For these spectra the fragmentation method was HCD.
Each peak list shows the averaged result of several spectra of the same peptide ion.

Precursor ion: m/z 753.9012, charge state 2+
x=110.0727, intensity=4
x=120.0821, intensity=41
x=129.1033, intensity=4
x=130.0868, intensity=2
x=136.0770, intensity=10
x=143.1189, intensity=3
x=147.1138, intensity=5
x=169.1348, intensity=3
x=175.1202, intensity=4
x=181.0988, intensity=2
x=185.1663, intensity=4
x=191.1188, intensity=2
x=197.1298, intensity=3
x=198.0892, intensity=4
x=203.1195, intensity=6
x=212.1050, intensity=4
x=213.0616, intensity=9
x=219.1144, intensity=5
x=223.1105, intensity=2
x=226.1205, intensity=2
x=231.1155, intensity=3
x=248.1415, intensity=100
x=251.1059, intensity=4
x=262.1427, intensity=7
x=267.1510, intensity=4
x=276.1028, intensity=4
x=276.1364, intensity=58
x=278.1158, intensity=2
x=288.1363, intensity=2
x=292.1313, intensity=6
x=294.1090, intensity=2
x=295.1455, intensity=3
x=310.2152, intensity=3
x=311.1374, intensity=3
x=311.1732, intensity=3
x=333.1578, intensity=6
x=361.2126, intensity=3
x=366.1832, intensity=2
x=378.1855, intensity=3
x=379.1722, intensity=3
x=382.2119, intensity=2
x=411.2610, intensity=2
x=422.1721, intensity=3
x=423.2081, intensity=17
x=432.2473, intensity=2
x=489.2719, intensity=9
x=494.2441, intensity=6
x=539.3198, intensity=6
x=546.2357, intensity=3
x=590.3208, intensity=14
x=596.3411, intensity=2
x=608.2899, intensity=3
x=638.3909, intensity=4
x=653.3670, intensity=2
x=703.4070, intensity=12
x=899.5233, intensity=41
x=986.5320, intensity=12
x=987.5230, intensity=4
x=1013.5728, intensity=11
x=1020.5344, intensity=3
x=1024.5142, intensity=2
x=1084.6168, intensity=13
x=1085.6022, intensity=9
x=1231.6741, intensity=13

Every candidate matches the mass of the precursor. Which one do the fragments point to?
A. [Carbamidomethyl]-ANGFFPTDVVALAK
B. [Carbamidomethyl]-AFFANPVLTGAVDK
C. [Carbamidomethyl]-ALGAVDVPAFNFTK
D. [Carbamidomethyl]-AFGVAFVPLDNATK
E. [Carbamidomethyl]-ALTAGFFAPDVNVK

Pick B, [Carbamidomethyl]-AFFANPVLTGAVDK. Matching the b and y ions to the spectrum gives 1 for A, 15 for B, 1 for C, 4 for D and 1 for E.

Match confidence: almost certain
Ions assigned:
mz,ion
147.1138,y1
262.1427,y2
361.2126,y3
432.2473,y4
489.2719,y5
590.3208,y6
703.4070,y7
899.5233,y9
1013.5728,y10
1084.6168,y11
1231.6741,y12
276.1364,b2
423.2081,b3
494.2441,b4
608.2899,b5
129.1033,y1-H2O
130.0868,y1-NH3
248.1415,a2
169.1348,internal PV-CO
191.1188,internal FA-CO
197.1298,internal PV
212.1050,internal NP
219.1144,internal FA
267.1510,internal FF-CO
295.1455,internal FF
310.2152,internal PVL
311.1732,internal NPV
333.1578,internal FAN
366.1832,internal FFA
382.2119,internal ANPV
411.2610,internal PVLT
539.3198,internal PVLTGA
120.0821,imm F
1085.6022,y11 isotope